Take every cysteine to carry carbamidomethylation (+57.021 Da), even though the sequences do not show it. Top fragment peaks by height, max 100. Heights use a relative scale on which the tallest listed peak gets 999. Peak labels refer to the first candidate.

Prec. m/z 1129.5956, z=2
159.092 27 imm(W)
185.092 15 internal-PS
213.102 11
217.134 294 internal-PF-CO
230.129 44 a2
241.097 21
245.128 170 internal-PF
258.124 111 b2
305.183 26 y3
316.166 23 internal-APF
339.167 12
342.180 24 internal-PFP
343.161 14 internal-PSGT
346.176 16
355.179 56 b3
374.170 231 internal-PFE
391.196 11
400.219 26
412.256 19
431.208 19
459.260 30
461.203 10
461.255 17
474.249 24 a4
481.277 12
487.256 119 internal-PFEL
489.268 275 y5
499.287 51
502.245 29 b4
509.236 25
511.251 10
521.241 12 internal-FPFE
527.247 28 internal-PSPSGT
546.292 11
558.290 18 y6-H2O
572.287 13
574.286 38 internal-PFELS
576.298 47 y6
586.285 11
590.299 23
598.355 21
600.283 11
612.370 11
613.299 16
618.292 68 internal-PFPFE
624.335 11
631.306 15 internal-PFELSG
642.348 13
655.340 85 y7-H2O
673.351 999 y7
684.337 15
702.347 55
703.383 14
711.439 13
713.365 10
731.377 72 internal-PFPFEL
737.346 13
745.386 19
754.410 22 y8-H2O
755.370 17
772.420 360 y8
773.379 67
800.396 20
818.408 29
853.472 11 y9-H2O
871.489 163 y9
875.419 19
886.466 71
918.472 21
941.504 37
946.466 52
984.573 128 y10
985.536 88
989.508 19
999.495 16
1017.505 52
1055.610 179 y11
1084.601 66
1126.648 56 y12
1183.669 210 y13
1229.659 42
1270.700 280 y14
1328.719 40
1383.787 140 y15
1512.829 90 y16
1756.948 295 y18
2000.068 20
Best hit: WAPFPFELSGAALVVPSPSGTK - 99%
Modified residues: none; Theoretical neutral mass: 2257.1783 Da; Precursor mass error: -0.7 ppm; Observed mass: 2257.177 Da; Stretches of unproven order: W1-A2, P5-F6, P18-S19, G20-K22

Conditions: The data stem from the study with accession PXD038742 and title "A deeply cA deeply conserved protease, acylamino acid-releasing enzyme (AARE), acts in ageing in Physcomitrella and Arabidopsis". Experimental condition: organism: Physcomitrella patens. The digest was prepared with trypsin. The measurements were made on Q Exactive.